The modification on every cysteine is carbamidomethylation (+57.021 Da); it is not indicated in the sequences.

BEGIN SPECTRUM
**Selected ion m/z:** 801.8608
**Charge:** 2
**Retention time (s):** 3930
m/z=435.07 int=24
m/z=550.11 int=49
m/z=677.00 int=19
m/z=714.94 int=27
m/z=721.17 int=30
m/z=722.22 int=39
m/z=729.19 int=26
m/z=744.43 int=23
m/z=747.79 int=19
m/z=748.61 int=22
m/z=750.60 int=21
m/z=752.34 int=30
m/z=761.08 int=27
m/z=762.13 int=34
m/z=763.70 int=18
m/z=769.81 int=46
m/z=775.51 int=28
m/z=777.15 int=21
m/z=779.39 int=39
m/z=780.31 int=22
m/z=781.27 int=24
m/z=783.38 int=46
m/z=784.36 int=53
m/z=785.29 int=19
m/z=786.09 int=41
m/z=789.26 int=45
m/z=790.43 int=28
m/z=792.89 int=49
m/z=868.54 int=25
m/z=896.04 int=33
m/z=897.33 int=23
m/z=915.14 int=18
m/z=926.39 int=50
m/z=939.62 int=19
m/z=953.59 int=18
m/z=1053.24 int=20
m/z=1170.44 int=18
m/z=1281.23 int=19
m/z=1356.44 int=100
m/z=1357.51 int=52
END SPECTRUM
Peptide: VM[Oxidation]ADDEFTQDLFR [99%]
Modified residues: oxidation on M2; Chemical formula: C69H103N17O25S; Calculated mass: 1601.7032 Da; Error: +2.4 ppm; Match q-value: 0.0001; Neutral mass: 1601.707 Da; Residues the ladder does not order: A3-D4, D5-E6, T8-Q9, F12-R13
Labelled peaks:
ion	m/z
y3	435.07
y4	550.11
b6	677.00
y12^2	752.34
y6	779.39
y6 M+1	780.31
precursor-H2O^2	792.89
y7	926.39
b9	1053.24
y9	1170.44
b11	1281.23
y11	1356.44
y11 M+1	1357.51

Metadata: The digesting enzyme was trypsin. Fragmentation = CID. Expect fragment mass errors of up to 0.5 m/z.